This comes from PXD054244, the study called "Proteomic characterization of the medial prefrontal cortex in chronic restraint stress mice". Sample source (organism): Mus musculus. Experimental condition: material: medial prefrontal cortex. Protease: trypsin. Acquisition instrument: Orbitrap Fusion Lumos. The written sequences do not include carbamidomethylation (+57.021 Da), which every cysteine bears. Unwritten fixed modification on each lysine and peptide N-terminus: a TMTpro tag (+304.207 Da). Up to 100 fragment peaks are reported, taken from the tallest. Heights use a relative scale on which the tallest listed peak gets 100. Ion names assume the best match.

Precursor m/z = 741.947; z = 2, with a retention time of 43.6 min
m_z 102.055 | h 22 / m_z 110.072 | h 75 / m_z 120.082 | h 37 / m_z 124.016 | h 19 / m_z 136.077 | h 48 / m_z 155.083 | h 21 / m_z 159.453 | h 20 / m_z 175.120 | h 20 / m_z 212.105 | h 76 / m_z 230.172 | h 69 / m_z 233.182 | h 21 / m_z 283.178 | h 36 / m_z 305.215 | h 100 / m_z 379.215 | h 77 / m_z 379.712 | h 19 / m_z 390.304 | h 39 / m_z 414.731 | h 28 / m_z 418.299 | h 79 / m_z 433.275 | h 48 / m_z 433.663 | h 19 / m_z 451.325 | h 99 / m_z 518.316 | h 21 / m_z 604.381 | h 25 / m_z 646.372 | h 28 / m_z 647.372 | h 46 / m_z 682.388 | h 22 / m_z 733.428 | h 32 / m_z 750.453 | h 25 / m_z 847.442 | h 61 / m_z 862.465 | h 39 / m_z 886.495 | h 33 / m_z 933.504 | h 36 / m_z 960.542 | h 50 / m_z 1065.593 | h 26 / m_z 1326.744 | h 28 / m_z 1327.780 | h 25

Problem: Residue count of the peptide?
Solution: Peptide length = 7 residues.

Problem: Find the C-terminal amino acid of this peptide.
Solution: Lysine, i.e. K.

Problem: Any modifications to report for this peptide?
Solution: No, there is none to report.

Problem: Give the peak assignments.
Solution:
m/z 102.06: immonium E
m/z 305.22: whole tag
m/z 390.30: a1
m/z 418.30: b1
m/z 451.33: y1
m/z 604.38: b2
m/z 733.43: b3
m/z 862.47: b4
m/z 933.50: b5
m/z 1065.59: y6

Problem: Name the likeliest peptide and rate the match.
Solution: LWEEAVK [confident]

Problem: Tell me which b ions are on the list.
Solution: b1, b2, b3, b4 and b5.